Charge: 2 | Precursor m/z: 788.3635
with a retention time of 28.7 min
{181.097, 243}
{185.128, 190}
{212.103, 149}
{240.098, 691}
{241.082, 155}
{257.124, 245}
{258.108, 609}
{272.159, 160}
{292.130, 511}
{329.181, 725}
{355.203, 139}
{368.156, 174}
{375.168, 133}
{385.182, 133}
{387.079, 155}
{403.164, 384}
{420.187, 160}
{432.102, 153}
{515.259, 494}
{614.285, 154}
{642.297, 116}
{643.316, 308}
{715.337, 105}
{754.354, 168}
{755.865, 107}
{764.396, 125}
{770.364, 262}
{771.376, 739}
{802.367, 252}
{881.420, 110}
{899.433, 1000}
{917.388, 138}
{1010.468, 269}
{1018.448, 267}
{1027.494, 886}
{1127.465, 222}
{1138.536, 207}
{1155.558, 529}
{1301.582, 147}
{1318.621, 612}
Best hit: EQYQQQQQWGSR[Label:13C(6)15N(4)] 99%
Modifications: a heavy SILAC label on R12; Elemental formula: C60[13C]6H96N18[15N]4O23; Calculated mass: 1574.7101 Da; Backbone bonds with an ion: 10 of 11; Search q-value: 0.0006; Protein match: Heterogeneous nuclear ribonucleoprotein D0 (HNRNPD, Q14103); Location: 261-272; Species: Homo sapiens; Precursor neutral mass: 1574.712 Da
Explained peaks: 185.128 (y1), 240.098 (b2-18), 241.082 (b2-17), 257.124 (int(QQ)), 258.108 (b2), 272.159 (y2), 292.130 (int(QY)), 329.181 (y3), 385.182 (int(QQQ)), 403.164 (b3-18), 420.187 (int(QYQ)), 515.259 (y4), 643.316 (y5), 754.354 (y6-17), 771.376 (y6), 881.420 (y7-18), 899.433 (y7), 1010.468 (y8-17), 1027.494 (y8), 1138.536 (y9-17), 1155.558 (y9), 1301.582 (y10-17), 1318.621 (y10)

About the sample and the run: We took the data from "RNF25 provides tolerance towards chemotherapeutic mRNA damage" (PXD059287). The sample under study is from Homo sapiens. Recorded for this sample: strain: HAP1; material: cells; dose: 5 µM; time: 4 hours; extract: diGly (ubiquitin remnant) peptide enrichment. The proteins had been digested by trypsin. Instrument: Q Exactive Plus (fragmentation by HCD).